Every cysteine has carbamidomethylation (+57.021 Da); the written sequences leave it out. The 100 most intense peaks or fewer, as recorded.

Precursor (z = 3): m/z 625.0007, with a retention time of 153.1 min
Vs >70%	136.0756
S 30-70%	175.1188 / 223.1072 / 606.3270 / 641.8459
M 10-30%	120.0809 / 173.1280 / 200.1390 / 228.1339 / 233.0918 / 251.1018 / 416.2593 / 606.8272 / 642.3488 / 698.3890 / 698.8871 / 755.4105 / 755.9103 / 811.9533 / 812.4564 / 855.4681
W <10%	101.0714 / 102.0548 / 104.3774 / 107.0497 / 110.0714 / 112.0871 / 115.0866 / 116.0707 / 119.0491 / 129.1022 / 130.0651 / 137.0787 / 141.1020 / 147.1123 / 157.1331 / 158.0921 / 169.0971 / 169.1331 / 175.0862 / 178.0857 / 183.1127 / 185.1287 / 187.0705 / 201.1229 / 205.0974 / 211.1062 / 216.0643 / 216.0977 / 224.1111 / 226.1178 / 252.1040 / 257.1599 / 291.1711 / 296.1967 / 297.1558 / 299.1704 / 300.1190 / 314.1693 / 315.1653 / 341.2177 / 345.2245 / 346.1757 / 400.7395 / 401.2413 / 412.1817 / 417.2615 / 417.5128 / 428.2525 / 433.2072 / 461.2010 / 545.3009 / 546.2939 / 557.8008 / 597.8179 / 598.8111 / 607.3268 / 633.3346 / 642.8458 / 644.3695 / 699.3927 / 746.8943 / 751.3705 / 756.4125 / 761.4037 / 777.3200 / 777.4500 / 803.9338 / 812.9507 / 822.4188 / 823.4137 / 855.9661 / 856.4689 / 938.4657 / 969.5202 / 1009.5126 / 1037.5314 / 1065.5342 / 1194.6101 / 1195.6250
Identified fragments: 175.1188 y1 +R, 345.2245 y3 +AV, 416.2593 y4 +A, 545.3009 y5 +E, 644.3695 y6 +V, 400.7395 y7 2+ +R, 557.8008 y10 2+ +QAD, 606.3270 y11 2+ +P, 641.8459 y12 2+ +A, 698.3890 y13 2+ +L, 755.4105 y14 2+ +N, 811.9533 y15 2+ +L, 855.4681 y16 2+ +S, 251.1018 b2 +YS, 158.0921 y1-NH3, 257.1599 y2-NH3, 969.5202 y9-NH3, 1194.6101 y11-NH3, 597.8179 y11-NH3 2+, 633.3346 y12-NH3 2+, 746.8943 y14-NH3 2+, 233.0918 b2-H2O, 346.1757 b3-H2O, 461.2010 b4-NH3, 223.1072 a2, 141.1020 int. AP-CO, 157.1331 int. LA-CO, 169.0971 int. AP, 173.1280 int. SL-CO, 183.1127 int. SL-H2O, 185.1287 int. LA, 187.0705 int. AD, 200.1390 int. LN-CO, 201.1229 int. SL, 226.1178 int. PQ, 228.1339 int. LN, 297.1558 int. APQ, 299.1704 int. NLA, 315.1653 int. SLN, 341.2177 int. LNL, 412.1817 int. PQAD, 428.2525 int. SLNL, 101.0714 imm(Q), 102.0548 imm(E), 112.0871 imm(R-NH3), 136.0756 imm(Y), 137.0787 imm(Y) M+1, 224.1111 a2 M+1, 252.1040 b2 M+1, 401.2413 y7 2+ M+1, 417.2615 y4 M+1, 606.8272 y11 2+ M+1, 607.3268 y11 2+ M+2, 642.3488 y12 2+ M+1, 642.8458 y12 2+ M+2, 698.8871 y13 2+ M+1, 699.3927 y13 2+ M+2, 755.9103 y14 2+ M+1, 756.4125 y14 2+ M+2, 812.4564 y15 2+ M+1, 812.9507 y15 2+ M+2, 855.9661 y16 2+ M+1, 856.4689 y16 2+ M+2
ID: YSLNLAPQADRVEAAVR (near certain)
Modified residues: none
Formula: C81H133N25O26
Calculated monoisotopic mass: 1871.9854 Da
Precursor error: -2.7 ppm
Share of listed intensity explained: 83%
Bond coverage: 13 of 16
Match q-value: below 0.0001
Source protein: 3-isopropylmalate dehydrogenase 2 (leuB2, Q7WKH4)
Position in protein: 308-324
Order taken from the database: Q8-D10, A15-V16

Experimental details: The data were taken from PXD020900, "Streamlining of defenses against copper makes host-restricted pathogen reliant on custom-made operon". organism=Bordetella bronchiseptica. Experimental condition: material: cells; medium: Stainer-Scholte medium. The protease used was trypsin. The measurements were made on Q Exactive.